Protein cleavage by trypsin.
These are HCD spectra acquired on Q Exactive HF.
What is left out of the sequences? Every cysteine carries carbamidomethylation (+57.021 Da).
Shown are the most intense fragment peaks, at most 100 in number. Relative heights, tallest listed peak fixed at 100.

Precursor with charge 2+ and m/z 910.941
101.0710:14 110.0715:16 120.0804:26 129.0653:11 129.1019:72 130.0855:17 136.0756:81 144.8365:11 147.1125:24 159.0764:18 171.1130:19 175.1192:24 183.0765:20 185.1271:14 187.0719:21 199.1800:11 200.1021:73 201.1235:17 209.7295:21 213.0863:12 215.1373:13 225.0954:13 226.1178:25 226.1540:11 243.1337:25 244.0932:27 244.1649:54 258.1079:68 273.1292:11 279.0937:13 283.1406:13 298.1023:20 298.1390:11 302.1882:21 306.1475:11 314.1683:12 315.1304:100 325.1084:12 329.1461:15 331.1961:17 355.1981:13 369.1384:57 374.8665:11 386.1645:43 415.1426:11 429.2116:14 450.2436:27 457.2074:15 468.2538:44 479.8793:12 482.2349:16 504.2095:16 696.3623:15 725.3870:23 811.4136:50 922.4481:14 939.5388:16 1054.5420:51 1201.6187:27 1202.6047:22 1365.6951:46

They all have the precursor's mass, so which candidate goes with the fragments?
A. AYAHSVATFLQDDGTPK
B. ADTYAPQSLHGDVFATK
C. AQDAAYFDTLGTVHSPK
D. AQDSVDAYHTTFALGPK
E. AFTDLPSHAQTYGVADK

Option C. Matched b and y fragment ions: 3 for A, 3 for B, 12 for C, 4 for D and 1 for E.

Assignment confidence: confident, 99%
Identified fragments:
315.1304  b3
136.0756  imm. Y
200.1021  b2
129.1019  y1-H2O
258.1079  int(DAA)
369.1384  b4-NH3
244.1649  y2
1054.5420  y10
468.2538  y4
386.1645  b4
450.2436  y4-H2O
1201.6187  y11
244.0932  int(QD)
120.0804  imm. F
147.1125  y1
725.3870  y7
187.0719  int(DA)
183.0765  b2-NH3
298.1023  b3-NH3
171.1130  int(LG)
159.0764  int(GT)
331.1961  y3
130.0855  y1-NH3
201.1235  int(TV)
110.0715  imm. H
939.5388  y9
457.2074  b5
101.0710  imm. Q
215.1373  int(TL)
225.0954  int(HS)
314.1683  y3-NH3
226.1540  y2-H2O